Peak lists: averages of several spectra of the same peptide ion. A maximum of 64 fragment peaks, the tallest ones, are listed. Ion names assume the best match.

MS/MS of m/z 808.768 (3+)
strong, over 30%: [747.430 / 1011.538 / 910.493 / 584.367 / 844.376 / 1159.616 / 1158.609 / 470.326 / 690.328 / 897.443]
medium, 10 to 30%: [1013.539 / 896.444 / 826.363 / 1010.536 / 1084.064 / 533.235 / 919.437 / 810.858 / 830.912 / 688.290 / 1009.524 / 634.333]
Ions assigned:
747.430,y6
1011.538,y8
910.493,y7
584.367,y5
844.376,b8
1159.616,y9+i
1158.609,y9
470.326,y4
826.363,b8-18
1084.064,y18^2
Putative IDs:
#1 GVTPELSC(cam)PIVLFTYYNPILK: good, 90%
Matched intensity: 64%
Cleavages seen: 8 of 20
Residues whose order the peaks leave open: G1-T3, P4-C8, P9-L12, P18-K21

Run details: The sample material stems from Zea mays. Fragmentation method: CID.